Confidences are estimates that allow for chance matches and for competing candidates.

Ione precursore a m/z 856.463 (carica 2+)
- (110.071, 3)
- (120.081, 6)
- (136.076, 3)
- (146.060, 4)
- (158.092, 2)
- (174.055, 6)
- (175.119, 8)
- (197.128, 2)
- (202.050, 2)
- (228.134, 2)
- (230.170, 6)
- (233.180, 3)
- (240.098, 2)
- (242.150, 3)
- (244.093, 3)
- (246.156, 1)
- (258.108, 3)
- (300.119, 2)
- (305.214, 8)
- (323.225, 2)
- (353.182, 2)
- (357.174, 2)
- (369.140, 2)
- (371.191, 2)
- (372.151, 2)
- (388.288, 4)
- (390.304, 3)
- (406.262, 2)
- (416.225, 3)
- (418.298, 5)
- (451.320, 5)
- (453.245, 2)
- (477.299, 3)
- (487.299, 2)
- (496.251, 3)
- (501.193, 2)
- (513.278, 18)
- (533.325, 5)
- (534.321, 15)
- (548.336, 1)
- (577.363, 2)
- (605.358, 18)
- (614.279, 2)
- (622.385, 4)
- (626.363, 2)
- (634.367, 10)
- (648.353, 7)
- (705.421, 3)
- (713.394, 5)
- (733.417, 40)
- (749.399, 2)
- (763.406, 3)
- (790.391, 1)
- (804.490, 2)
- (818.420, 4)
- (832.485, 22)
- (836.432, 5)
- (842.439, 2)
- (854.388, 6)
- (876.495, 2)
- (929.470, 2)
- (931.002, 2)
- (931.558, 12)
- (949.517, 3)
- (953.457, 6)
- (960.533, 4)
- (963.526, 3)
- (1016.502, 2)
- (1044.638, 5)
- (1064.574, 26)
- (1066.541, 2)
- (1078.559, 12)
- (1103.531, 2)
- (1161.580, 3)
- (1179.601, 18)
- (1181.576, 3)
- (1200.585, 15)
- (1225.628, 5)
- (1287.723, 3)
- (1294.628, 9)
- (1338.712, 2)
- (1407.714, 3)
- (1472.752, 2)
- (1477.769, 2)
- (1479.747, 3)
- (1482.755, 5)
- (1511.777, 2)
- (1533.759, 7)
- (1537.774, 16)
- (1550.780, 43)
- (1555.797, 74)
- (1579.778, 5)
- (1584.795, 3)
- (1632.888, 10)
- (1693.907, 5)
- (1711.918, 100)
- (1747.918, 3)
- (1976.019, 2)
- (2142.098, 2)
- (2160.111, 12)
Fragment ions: 120.081 [immonium F], 158.092 [y1-NH3], 175.119 [y1], 246.156 [y2], 305.214 [intact tag], 390.304 [a1], 418.298 [b1], 487.299 [y4], 533.325 [b2], 634.367 [y5], 648.353 [b3], 749.399 [b4], 763.406 [y6], 818.420 [b5-H2O], 836.432 [b5], 876.495 [y7], 949.517 [b6], 963.526 [y8], 1064.574 [y9], 1078.559 [b7], 1161.580 [y10-H2O], 1179.601 [y10], 1225.628 [b8], 1294.628 [y11], 1338.712 [b9], 1711.918 [precursor]
Suggested sequence: [+304.2071]-LDDTSLEFLQAR
Chance of being right: 99%
Competing matches: none in contention
Mods: a TMTpro tag on the N-terminus | Elemental formula: C69[13C]7H123N17[15N]2O25 | Stretches of unproven order: none

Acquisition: The sample was sourced from Rattus norvegicus. Sample details: material: hippocampus; time: young adult (8 weeks old at start); tmt mix: ethanol gavage and water gavage rats; fraction: 23. Digestion enzyme: trypsin. The peptides were measured on Q Exactive HF.